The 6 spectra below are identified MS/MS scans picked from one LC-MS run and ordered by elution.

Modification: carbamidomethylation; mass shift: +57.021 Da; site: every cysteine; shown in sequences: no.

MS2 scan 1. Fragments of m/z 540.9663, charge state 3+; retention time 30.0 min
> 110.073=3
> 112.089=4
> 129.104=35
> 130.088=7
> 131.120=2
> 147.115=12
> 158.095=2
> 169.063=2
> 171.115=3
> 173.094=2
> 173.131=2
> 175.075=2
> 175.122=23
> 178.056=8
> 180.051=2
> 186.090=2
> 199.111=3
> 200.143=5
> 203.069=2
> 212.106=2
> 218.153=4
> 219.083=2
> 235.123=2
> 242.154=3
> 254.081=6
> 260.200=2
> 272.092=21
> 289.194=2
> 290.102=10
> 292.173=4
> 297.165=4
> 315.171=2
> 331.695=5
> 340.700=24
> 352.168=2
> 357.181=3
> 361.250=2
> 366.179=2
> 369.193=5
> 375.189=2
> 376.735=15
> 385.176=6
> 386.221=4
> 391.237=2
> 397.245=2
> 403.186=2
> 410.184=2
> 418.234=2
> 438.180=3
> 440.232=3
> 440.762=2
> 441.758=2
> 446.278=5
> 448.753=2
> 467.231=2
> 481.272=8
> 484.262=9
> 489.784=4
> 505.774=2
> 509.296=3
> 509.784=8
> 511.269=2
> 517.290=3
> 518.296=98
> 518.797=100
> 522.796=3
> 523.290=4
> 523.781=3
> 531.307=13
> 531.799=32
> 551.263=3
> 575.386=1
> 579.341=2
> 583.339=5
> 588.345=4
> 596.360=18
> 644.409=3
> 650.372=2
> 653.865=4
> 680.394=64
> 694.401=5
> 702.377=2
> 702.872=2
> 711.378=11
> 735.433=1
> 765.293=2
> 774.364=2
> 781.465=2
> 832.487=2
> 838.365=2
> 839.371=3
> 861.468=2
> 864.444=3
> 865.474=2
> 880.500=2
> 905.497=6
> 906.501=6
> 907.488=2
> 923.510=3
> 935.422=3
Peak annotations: 147.115 -> y1 +K | 260.200 -> y2 +I | 361.250 -> y3 +T | 575.386 -> y5 +TI | 832.487 -> y7 +EQ | 588.345 -> y11^2 | 653.865 -> y12^2 +M | 711.378 -> y13^2 +D | 517.290 -> y14^3 +K | 200.143 -> b2 +AK | 315.171 -> b3 +D | 129.104 -> y1-18 | 130.088 -> y1-17 | 579.341 -> y11-18^2 | 702.377 -> y13-18^2 | 702.872 -> y13-17^2
Candidate sequences:
- AKDMGTGKEQTITIK (90%)
Share of listed intensity explained: 13%; Bond coverage: 9 of 14; Precursor neutral mass: 1619.877 Da

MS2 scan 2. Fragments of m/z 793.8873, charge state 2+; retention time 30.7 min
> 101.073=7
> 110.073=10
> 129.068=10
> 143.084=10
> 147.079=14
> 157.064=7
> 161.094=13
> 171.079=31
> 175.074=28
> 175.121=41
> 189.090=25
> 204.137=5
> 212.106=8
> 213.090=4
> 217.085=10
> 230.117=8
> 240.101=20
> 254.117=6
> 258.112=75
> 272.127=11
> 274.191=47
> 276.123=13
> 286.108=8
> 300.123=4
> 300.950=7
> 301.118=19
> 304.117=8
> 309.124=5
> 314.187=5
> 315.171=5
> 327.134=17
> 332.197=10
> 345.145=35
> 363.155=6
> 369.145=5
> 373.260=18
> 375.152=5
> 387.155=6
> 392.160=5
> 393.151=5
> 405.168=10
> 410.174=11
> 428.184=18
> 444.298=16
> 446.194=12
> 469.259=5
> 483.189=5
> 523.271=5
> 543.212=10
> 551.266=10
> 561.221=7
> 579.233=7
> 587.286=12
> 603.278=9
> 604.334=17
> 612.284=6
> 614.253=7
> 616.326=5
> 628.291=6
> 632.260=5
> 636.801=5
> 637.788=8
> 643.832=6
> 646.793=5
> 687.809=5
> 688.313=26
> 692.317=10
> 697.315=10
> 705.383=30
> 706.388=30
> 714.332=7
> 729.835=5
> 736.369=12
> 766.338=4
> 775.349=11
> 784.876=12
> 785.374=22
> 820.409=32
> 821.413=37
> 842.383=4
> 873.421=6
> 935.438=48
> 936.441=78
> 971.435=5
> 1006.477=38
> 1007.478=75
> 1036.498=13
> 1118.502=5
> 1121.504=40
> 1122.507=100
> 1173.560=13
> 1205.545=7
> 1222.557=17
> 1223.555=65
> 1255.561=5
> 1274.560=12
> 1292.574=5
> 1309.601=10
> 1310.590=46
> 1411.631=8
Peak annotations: 204.137 -> y2 +GK | 332.197 -> y3 +Q | 469.259 -> y4 +H | 616.326 -> y5 +F | 873.421 -> y7 +QE | 1036.498 -> y8 +Y | 1173.560 -> y9 +H | 587.286 -> y9^2 | 643.832 -> y10^2 +I | 736.369 -> y12^2 +GQ | 301.118 -> b3 +DGQ | 551.266 -> b5 +IH | 714.332 -> b6 +Y | 842.383 -> b7 +Q | 971.435 -> b8 +E | 1118.502 -> b9 +F | 1255.561 -> b10 +H | 628.291 -> b10^2 | 692.317 -> b11^2 +Q | 314.187 -> y3-18 | 315.171 -> y3-17 | 523.271 -> a5 | 784.876 -> prec-18^2 | 785.374 -> prec-17^2 | 101.073 -> Q immonium | 110.073 -> H immonium
Candidate sequences:
- DGQIHYQEFHQGK (90%)
Share of listed intensity explained: 14%; Bond coverage: 10 of 12; Precursor neutral mass: 1585.760 Da
Further peaks fit a co-eluting peptide: SSTSTDANDTCAVVR (2+, m/z 792.36): 175.074 -> b2 | 175.121 -> y1 | 274.191 -> y2 | 276.123 -> b3 | 363.155 -> b4 | 373.260 -> y3 | 444.298 -> y4 | 579.233 -> b6 | 604.334 -> y5 | 705.383 -> y6 | 820.409 -> y7

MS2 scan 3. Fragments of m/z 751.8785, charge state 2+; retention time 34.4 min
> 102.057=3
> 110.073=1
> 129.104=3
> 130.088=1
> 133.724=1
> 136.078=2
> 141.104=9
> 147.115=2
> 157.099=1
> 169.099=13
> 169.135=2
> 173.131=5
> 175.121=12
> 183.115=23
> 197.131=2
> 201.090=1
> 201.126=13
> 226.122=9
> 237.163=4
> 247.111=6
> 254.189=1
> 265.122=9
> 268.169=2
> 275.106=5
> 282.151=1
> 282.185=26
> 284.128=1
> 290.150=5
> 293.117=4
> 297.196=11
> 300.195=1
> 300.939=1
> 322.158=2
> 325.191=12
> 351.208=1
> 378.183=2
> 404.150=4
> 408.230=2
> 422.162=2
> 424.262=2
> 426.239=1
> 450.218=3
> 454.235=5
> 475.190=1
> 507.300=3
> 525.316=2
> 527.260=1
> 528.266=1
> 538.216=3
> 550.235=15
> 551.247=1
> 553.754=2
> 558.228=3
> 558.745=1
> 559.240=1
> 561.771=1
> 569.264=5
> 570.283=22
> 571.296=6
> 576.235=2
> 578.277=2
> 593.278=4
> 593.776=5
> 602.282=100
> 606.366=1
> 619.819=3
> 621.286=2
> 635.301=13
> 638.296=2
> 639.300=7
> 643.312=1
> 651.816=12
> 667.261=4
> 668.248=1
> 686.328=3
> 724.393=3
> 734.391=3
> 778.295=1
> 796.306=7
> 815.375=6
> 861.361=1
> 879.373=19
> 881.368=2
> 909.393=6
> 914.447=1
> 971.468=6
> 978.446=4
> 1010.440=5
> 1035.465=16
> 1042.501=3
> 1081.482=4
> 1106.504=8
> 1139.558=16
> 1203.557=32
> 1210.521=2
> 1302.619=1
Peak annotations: 175.121 -> y1 +R | 322.158 -> y2 +M[Oxidation] | 450.218 -> y3 +Q | 578.277 -> y4 +Q | 635.301 -> y5 +G | 879.373 -> y7 +ED | 978.446 -> y8 +V | 1035.465 -> y9 +G | 1106.504 -> y10 +A | 553.754 -> y10^2 | 1203.557 -> y11 +P | 602.282 -> y11^2 | 1302.619 -> y12 +V | 651.816 -> y12^2 | 201.126 -> b2 +VT | 300.195 -> b3 +V | 686.328 -> y6-64 | 815.375 -> y7-64 | 861.361 -> y7-18 | 914.447 -> y8-64 | 971.468 -> y9-64 | 1042.501 -> y10-64 | 1139.558 -> y11-64 | 570.283 -> y11-64^2 | 593.278 -> y11-18^2 | 619.819 -> y12-64^2 | 183.115 -> b2-18 | 282.185 -> b3-18 | 507.300 -> b6-18 | 606.366 -> b7-18 | 173.131 -> a2 | 129.104 -> GV-28 internal | 141.104 -> PA-28 internal | 157.099 -> GV internal | 169.099 -> PA internal | 169.135 -> VP-28 internal | 197.131 -> VP internal | 226.122 -> PAG internal | 268.169 -> VPA internal | 325.191 -> VPAG internal | 454.235 -> PAGVE internal | 569.264 -> PAGVED internal | 102.057 -> E immonium | 593.776 -> y11-18^2 iso1
Candidate sequences:
- VTVPAGVEDGQQM[Oxidation]R (99%)
Share of listed intensity explained: 73%; Bond coverage: 11 of 13; Precursor neutral mass: 1501.742 Da

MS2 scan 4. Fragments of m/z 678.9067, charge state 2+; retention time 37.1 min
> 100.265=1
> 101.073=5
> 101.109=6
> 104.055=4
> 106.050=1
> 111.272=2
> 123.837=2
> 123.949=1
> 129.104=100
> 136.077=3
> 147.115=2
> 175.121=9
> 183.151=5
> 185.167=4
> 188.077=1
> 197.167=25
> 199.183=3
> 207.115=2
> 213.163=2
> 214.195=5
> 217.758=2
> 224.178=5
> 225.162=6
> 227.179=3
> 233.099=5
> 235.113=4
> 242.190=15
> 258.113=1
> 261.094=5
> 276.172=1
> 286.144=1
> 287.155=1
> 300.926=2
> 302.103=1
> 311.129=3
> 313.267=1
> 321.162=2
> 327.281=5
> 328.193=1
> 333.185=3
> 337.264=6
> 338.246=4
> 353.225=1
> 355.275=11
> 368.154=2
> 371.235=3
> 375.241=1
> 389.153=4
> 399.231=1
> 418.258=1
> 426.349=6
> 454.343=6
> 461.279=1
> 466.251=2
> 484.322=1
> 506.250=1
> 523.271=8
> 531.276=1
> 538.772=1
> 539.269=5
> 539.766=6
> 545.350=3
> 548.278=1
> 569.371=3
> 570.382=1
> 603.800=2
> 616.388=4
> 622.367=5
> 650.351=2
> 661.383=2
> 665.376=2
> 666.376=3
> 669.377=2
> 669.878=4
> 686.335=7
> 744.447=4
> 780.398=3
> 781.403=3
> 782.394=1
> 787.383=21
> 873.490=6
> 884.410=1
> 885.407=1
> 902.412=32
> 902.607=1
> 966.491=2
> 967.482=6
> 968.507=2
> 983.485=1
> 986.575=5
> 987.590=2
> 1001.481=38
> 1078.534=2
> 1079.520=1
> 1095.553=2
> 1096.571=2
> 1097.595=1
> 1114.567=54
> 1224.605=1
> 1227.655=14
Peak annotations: 175.121 -> y1 +R | 276.172 -> y2 +T | 375.241 -> y3 +V | 545.350 -> y5 +GI | 616.388 -> y6 +A | 744.447 -> y7 +Q | 873.490 -> y8 +E | 986.575 -> y9 +L | 622.367 -> y11^2 +KE | 242.190 -> b2 +LK | 371.235 -> b3 +E | 484.322 -> b4 +L | 224.178 -> b2-18 | 225.162 -> b2-17 | 353.225 -> b3-18 | 214.195 -> a2 | 101.073 -> Q immonium | 101.109 -> K immonium
Candidate sequences:
- LKELEQAGIVTR (90%)
Share of listed intensity explained: 15%; Bond coverage: 10 of 11; Precursor neutral mass: 1355.799 Da
Further peaks fit a co-eluting peptide: KIIVDTYGGYAR (2+, m/z 678.38): 355.275 -> b3 | 454.343 -> b4 | 466.251 -> y4 | 523.271 -> y5 | 569.371 -> b5 | 686.335 -> y6 | 787.383 -> y7 | 902.412 -> y8 | 1001.481 -> y9 | 1114.567 -> y10 | 1227.655 -> y11

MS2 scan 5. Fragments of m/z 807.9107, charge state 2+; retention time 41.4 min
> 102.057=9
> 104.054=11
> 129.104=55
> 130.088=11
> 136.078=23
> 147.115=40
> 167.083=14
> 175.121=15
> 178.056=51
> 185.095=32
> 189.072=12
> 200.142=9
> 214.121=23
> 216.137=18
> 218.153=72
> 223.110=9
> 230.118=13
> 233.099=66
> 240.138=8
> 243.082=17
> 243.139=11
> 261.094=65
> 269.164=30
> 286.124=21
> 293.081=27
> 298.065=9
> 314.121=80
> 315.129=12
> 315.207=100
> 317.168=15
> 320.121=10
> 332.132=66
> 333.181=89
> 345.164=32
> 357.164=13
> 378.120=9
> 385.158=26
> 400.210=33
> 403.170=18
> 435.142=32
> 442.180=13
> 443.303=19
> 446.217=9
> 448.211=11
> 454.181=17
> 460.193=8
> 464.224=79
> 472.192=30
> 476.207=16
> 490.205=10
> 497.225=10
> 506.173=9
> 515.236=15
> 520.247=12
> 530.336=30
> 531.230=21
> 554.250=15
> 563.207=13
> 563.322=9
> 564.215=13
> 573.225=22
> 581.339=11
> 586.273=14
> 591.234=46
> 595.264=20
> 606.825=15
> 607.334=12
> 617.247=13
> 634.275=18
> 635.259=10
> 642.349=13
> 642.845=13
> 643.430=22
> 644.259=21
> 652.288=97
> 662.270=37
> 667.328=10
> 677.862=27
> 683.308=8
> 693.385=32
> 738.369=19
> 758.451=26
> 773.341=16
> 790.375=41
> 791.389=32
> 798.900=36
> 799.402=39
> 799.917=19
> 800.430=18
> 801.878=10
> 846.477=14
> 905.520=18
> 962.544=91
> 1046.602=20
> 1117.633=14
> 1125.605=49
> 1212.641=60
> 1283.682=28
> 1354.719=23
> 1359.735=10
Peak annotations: 147.115 -> y1 +K | 218.153 -> y2 +A | 315.207 -> y3 +P | 443.303 -> y4 +K | 530.336 -> y5 +S | 758.451 -> y7 +DI | 905.520 -> y8 +F | 962.544 -> y9 +G | 1125.605 -> y10 +Y | 1212.641 -> y11 +S | 606.825 -> y11^2 | 1283.682 -> y12 +A | 642.349 -> y12^2 | 1354.719 -> y13 +A | 677.862 -> y13^2 | 261.094 -> b2 +EM | 332.132 -> b3 +A | 403.170 -> b4 +A | 490.205 -> b5 +S | 129.104 -> y1-18 | 130.088 -> y1-17 | 200.142 -> y2-18 | 243.082 -> b2-18 | 314.121 -> b3-18 | 385.158 -> b4-18 | 472.192 -> b5-18 | 635.259 -> b6-18 | 102.057 -> a1 | 233.099 -> a2 | 798.900 -> prec-18^2 | 216.137 -> SK internal | 230.118 -> AAS internal | 104.054 -> M immonium | 136.078 -> Y immonium | 642.845 -> y12^2 iso1 | 799.402 -> prec-18^2 iso1
Candidate sequences:
- EMAASYGFDISKPAK (99%)
Share of listed intensity explained: 47%; Bond coverage: 12 of 14; Precursor neutral mass: 1613.807 Da

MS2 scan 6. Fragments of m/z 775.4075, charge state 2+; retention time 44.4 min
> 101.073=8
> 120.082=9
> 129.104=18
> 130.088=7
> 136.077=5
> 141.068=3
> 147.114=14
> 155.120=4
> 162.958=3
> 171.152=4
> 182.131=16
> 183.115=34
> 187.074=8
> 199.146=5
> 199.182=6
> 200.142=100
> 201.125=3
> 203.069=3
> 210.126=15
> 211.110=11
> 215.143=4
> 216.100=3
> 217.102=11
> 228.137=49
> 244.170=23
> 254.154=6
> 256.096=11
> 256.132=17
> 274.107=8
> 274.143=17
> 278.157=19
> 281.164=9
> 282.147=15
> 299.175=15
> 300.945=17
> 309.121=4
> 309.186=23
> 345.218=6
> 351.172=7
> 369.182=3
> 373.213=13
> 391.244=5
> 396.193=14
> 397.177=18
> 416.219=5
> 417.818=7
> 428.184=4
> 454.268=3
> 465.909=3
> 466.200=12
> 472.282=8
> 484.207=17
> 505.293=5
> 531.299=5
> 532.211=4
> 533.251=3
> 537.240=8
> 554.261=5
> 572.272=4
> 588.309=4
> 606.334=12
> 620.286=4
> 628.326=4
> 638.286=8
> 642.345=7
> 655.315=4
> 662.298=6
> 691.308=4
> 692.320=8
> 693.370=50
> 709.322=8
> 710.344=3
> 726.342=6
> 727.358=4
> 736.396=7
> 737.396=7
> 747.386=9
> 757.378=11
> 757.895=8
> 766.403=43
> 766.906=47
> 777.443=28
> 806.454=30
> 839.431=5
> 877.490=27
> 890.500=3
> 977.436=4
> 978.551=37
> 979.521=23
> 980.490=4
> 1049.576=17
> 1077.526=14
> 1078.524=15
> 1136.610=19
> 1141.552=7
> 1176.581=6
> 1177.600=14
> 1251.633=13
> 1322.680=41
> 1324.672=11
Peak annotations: 147.114 -> y1 +K | 278.157 -> y2 +M | 391.244 -> y3 +I | 505.293 -> y4 +N | 606.334 -> y5 +T | 693.370 -> y6 +S | 806.454 -> y7 +I | 877.490 -> y8 +A | 978.551 -> y9 +T | 1049.576 -> y10 +A | 1136.610 -> y11 +S | 1251.633 -> y12 +D | 1322.680 -> y13 +A | 228.137 -> b2 +QV | 299.175 -> b3 +A | 572.272 -> b6 +DSA | 129.104 -> y1-18 | 130.088 -> y1-17 | 210.126 -> b2-18 | 211.110 -> b2-17 | 281.164 -> b3-18 | 282.147 -> b3-17 | 396.193 -> b4-18 | 397.177 -> b4-17 | 484.207 -> b5-17 | 554.261 -> b6-18 | 655.315 -> b7-18 | 726.342 -> b8-18 | 839.431 -> b9-18 | 1141.552 -> b12-18 | 101.073 -> a1 | 200.142 -> a2 | 766.403 -> prec-18^2 | 183.115 -> IS-18 internal | 187.074 -> AD internal | 201.125 -> IS internal | 203.069 -> DS internal | 216.100 -> TN internal | 256.096 -> ADS-18 internal | 274.107 -> ADS internal | 416.219 -> ISTN internal | 766.906 -> prec-18^2 iso1
Candidate sequences:
- QVADSATAISTNIMK (99%)
Share of listed intensity explained: 62%; Bond coverage: 13 of 14; Precursor neutral mass: 1548.800 Da
Further peaks fit a co-eluting peptide: SSVVVVGTQWGDEGK (2+, m/z 774.40): 274.143 -> b3 | 373.213 -> b4 | 472.282 -> b5 | 691.308 -> y6

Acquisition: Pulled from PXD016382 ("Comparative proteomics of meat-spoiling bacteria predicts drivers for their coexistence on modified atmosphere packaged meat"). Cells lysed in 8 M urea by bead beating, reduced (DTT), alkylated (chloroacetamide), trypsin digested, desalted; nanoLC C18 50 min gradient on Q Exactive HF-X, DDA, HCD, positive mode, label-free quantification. Recorded for this sample: material: bacterial cells; medium: meat simulation medium; time: exponential growth phase. The protease used was trypsin. Fragmentation was carried out by HCD, with Q Exactive HF-X as the instrument.